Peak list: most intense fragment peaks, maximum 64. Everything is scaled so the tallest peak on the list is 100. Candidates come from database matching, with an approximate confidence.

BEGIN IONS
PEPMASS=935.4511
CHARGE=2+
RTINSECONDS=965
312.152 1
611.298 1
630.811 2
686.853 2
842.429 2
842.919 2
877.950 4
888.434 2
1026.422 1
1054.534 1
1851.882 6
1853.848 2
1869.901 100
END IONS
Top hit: DAPVDLPHHAGELDVER
Estimated confidence: highly likely
Not ruled out: n/a
Matched intensity: 88% | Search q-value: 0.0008 | From protein: Probable glycine dehydrogenase (decarboxylating) subunit 1 (gcvPA, Q9A353) | Location: 37-53 | Measured neutral mass: 1868.888 Da
Fragment ions:
| m/z | ion |
|---|---|
| 611.298 | b6 |
| 686.853 | y12++ |
| 842.429 | y15++ |
| 877.950 | y16++ |
| 888.434 | y8 |
| 1869.901 | parent |

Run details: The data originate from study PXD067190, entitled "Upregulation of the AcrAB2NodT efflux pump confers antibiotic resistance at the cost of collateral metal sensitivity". Species sampled: Caulobacter vibrioides. The study asks what physiological cost comes from constitutive upregulation of the AcrAB2NodT efflux pump in a Caulobacter vibrioides tipR deletion mutant, which is sensitive to copper and other transition metals. Whole-cell proteomes of exponential-phase cultures, treated with copper for one hour, were analysed by LC-MS/MS. Conditions of this sample: material: whole cells (total protein fraction). The digestion used trypsin. The experiment used timsTOF Pro as its mass spectrometer.